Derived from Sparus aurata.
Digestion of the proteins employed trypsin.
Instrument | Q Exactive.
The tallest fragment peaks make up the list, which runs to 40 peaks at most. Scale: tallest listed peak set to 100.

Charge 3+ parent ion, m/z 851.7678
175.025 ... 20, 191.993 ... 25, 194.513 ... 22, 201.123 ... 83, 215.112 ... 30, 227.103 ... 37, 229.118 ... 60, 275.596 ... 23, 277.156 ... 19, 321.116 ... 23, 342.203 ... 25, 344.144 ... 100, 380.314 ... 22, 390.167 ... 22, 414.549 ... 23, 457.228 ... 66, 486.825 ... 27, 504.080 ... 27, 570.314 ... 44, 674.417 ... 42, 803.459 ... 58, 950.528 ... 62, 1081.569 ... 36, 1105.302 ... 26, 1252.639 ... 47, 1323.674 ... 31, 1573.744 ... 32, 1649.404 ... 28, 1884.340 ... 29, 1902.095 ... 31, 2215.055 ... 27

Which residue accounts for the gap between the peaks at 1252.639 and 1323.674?
Between the peaks lies a gap of 71.035, matching alanine (A), for which the residue mass is 71.037.

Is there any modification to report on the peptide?
Modifications to report: none.

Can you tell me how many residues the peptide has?
Residues: 23.

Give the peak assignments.
y6: 674.417
y7 +E: 803.459
y8 +F: 950.528
y9 +M: 1081.569
y11 +GN: 1252.639
y12 +A: 1323.674
b2 +DI: 229.118
b3 +D: 344.144
b4 +L: 457.228
b5 +L: 570.314
a2: 201.123
internal-PE: 227.103
internal-IDL: 342.203
internal-PEY: 390.167

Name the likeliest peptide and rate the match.
DIDLLIAPEYSAGNMFETLTLAR
Confidence: very high

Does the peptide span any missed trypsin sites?
Missed cleavages: none.

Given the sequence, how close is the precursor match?
Expected m/z 851.7684; deviation -0.7 ppm.

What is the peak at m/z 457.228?
At m/z 457.228: b4, corresponding to the first 4 residues (DIDL), charge 1+.

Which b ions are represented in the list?
b2, b3, b4 and b5.